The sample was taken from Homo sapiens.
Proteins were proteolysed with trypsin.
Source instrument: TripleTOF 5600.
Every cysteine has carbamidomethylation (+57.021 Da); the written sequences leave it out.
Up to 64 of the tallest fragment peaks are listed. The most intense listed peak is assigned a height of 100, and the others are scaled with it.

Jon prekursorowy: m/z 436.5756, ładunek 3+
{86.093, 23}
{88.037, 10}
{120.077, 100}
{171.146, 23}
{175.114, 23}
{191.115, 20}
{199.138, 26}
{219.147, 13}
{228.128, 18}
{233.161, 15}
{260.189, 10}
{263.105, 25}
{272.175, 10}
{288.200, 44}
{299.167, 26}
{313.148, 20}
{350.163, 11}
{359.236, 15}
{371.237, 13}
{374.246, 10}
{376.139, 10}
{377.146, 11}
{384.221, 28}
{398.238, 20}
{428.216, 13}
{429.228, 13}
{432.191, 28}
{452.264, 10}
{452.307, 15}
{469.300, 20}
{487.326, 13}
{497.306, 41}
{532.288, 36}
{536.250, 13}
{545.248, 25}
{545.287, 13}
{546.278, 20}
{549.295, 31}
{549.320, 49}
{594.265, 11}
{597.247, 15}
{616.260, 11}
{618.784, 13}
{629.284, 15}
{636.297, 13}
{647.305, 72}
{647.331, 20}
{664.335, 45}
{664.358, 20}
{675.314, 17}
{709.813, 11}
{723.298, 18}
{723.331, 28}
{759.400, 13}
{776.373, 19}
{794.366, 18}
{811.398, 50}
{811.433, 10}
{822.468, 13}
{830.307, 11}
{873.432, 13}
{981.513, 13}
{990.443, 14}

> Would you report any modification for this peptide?
No reportable modification.

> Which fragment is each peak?
a2 (171.146), y2 (288.200), int(FDN) (377.146), b4 (384.221), int(VQGL) (398.238), b5 (497.306), y4-NH3 (532.288), y9-H2O^2+ (546.278), y4 (549.320), y5-NH3 (647.305), y5 (664.335), b7 (759.400), y6-NH3 (794.366), y6 (811.398), b8 (873.432), y8 (981.513)

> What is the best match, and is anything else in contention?
VVQGLFDNFLR - near certain, 99%

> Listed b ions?
b4, b5, b7 and b8.

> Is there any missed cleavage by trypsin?
Count: 0.